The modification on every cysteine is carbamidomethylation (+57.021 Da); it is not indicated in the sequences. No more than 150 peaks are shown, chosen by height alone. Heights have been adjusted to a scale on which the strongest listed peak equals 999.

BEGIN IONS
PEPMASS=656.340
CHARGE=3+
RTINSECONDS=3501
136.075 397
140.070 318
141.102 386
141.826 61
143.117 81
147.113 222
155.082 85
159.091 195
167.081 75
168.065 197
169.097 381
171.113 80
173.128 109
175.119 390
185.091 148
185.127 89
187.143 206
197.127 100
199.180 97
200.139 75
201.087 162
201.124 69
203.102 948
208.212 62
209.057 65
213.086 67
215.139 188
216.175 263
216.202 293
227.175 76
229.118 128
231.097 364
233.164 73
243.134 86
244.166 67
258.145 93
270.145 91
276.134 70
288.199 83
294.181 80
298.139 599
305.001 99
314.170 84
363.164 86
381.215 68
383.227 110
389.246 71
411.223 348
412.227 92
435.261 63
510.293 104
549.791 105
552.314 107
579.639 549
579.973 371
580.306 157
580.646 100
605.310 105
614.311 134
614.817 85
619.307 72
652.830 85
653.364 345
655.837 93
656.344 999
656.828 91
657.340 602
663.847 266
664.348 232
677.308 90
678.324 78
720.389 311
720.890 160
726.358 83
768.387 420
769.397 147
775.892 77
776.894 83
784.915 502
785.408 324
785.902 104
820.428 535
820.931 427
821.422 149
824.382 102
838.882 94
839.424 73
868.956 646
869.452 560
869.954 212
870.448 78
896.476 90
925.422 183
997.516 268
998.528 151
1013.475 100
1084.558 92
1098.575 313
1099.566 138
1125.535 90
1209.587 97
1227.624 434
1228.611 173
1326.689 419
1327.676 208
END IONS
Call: TEPAEIVE(+14.02)STKDTYTIR
Reliability: very low, 35%
Runners-up: TEPAEIVESTK(+14.02)DTYTIR, very low, 15%
Labelled peaks (first sequence): 136.075 is imm. Y, 141.102 is int PA-28, 169.097 is int PA, 175.119 is y1, 187.143 is int TI-28, 197.127 is int TI-18, 201.087 is int AE, 203.102 is a2, 213.086 is b2-18, 215.139 is int TI, 231.097 is b2, 243.134 is int EI, 288.199 is y2, 298.139 is int EPA, 314.170 is int AEI, 389.246 is y3, 411.223 is int PAEI, 412.227 is int PAEI+i, 510.293 is int PAEIV, 552.314 is y4, 579.639 is y15^3, 579.973 is y15^3+i, 580.306 is y15^3+2i, 580.646 is y15^3+3i, 605.310 is y10-18^2, 614.311 is y10^2, 614.817 is y10^2+i, 653.364 is y5, 663.847 is y11^2, 664.348 is y11^2+i, 720.389 is y12^2, 720.890 is y12^2+i, 768.387 is y6, 769.397 is y6+i, 784.915 is y13^2, 820.428 is y14^2, 820.931 is y14^2+i, 868.956 is y15^2, 869.452 is y15^2+i, 869.954 is y15^2+2i, 870.448 is y15^2+3i, 896.476 is y7, 997.516 is y8, 998.528 is y8+i, 1084.558 is y9, 1227.624 is y10, 1326.689 is y11

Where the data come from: Enzymatic digestion was performed using trypsin. Precursors were fragmented using HCD; instrument: Q Exactive HF-X.